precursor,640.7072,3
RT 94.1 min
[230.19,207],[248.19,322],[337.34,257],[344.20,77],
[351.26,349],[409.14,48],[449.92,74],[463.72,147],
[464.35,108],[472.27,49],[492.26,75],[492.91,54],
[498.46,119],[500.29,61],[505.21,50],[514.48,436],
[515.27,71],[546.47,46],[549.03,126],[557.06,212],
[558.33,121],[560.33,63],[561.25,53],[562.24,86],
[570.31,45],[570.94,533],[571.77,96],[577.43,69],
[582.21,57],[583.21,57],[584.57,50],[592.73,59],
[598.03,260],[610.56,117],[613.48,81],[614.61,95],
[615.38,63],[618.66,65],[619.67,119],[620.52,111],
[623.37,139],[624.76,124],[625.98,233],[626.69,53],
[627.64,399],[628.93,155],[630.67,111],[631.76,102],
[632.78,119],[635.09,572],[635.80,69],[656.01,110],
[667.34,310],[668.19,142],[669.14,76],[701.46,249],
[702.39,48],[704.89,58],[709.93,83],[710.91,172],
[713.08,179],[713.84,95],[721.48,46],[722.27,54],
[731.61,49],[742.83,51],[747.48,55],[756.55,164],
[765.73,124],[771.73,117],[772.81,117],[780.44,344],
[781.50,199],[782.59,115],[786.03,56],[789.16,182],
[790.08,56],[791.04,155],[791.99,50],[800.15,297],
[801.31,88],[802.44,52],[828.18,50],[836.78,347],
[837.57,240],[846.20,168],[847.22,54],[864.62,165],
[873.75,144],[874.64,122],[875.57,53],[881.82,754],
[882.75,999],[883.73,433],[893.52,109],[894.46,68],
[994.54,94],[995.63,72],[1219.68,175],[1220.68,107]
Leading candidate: (tmt)-NK(tmt)PQTILGNSSFR
Certainty: 99%
Calculated mass: 1919.0994 Da
Error: +0.2 ppm
Share of listed intensity explained: 39%
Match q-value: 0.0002
Protein: Rho guanine nucleotide exchange factor 28 (ARHGEF28, Q8N1W1)
Location: 710-722
Measured neutral mass: 1919.100 Da
Annotated peaks: {"y3": 409.14, "y6": 667.34, "y7": 780.44, "y8": 893.52, "y9": 994.54, "y11": 1219.68, "y12 2+": 789.16, "b1": 344.20, "b2": 701.46, "b2 2+": 351.26, "b4 2+": 463.72, "b5 2+": 514.48, "b6 2+": 570.94, "b7 2+": 627.64, "b8 2+": 656.01, "b9 2+": 713.08, "b10 2+": 756.55, "b11 2+": 800.15, "b12 2+": 873.75, "b11-H2O 2+": 791.04, "b12-H2O 2+": 864.62, "y11 2+ or y5": 610.56, "precursor-H2O 3+": 635.09, "y6 iso1": 668.19, "b2 iso1": 702.39, "y7 iso1": 781.50, "y8 iso1": 894.46, "y9 iso1": 995.63, "y11 iso1": 1220.68}

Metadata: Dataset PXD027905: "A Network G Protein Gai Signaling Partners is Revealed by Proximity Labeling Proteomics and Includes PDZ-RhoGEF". Biological source: Homo sapiens. The study used BioID2 proximity labeling in intact cells to find proteins that selectively interact with the GTP-bound (active) form of Gαi1. Biotinylated proteins from cells expressing BioID2-tagged Gαi1 constructs, including a constitutively active mutant, were compared by TMT 10-plex quantitative proteomics. All conditions are multiplexed in one pooled, fractionated sample. Peptides were produced with trypsin as the protease. The peptide ions were fragmented by CID; the mass spectrometer was Orbitrap Fusion. Expect fragment mass errors of up to 0.5 m/z.